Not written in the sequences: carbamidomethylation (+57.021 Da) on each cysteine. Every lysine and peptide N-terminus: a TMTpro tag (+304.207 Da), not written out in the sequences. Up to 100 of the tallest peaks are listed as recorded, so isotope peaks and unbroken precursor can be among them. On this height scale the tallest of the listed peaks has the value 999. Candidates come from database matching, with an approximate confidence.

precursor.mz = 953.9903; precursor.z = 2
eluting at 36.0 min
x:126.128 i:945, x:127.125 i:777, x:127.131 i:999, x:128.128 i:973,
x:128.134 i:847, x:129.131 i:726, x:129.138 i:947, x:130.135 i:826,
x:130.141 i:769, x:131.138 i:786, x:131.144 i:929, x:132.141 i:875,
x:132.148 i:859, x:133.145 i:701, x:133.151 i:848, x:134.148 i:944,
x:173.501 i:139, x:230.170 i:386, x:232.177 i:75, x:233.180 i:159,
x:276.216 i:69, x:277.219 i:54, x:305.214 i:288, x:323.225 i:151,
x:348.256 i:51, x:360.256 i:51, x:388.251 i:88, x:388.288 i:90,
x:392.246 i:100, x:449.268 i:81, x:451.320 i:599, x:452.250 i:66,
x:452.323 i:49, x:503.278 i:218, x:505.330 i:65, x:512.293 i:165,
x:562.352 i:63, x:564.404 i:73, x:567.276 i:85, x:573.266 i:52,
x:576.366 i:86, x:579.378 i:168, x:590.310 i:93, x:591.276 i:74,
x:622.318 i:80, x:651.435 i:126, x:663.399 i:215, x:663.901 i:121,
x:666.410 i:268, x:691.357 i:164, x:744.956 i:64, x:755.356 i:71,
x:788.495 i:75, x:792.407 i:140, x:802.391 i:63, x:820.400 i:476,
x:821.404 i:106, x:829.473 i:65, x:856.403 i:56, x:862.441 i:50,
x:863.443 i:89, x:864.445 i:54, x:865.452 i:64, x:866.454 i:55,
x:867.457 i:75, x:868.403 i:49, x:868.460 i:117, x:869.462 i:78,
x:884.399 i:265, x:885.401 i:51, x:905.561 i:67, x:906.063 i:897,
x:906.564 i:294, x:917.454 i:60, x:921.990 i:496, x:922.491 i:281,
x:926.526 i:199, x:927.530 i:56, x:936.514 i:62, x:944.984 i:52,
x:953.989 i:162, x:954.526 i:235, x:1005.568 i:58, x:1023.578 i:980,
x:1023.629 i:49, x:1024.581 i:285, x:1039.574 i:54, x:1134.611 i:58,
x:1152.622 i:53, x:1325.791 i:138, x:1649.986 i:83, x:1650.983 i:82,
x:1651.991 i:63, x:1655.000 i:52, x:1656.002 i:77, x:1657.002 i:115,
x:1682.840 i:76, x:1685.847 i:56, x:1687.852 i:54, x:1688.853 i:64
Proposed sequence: M(+15.99)DSTEPPYSQK
How sure: 99%
Alternative assignments: none
Error: +1.1 ppm
Share of listed intensity explained: 77%
Backbone bonds with an ion: 9 of 10
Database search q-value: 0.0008
Observed mass: 1905.966 Da
Peak assignments: 127.131 [reporter ion], 1023.578 [y6], 128.128 [reporter ion], 129.138 [reporter ion], 126.128 [reporter ion], 134.148 [reporter ion], 131.144 [reporter ion], 132.141 [reporter ion], 132.148 [reporter ion], 133.151 [reporter ion], 128.134 [reporter ion], 130.135 [reporter ion], 131.138 [reporter ion], 127.125 [reporter ion], 130.141 [reporter ion], 129.131 [reporter ion], 133.145 [reporter ion], 451.320 [y1], 921.990 [p-CH4SO(2+)], 820.400 [b5-CH4SO], 305.214 [whole tag], 1024.581 [y6 M+1], 922.491 [p-CH4SO(2+) M+1], 666.410 [y3], 884.399 [b5], 503.278 [b2-CH4SO], 926.526 [y5], 579.378 [y2], 512.293 [y6(2+)], 691.357 [b4-CH4SO], 953.989 [p(2+)], 821.404 [b5-CH4SO M+1], 590.310 [b3-CH4SO], 567.276 [b2], 755.356 [b4], 452.250 [b1], 829.473 [y4], 562.352 [y2-NH3], 917.454 [b6-CH4SO], 1134.611 [y7-H2O], 1005.568 [y6-H2O], 927.530 [y5 M+1], 856.403 [a5], 1152.622 [y7], 944.984 [p-H2O(2+)], 573.266 [PPYSQ internal], 885.401 [b5 M+1], 452.323 [y1 M+1]

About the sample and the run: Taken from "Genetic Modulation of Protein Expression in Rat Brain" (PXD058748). The sample was obtained from Rattus norvegicus. Recorded for this sample: material: whole brain. The proteins were cleaved with trypsin. Which instrument and fragmentation? Orbitrap Fusion and HCD.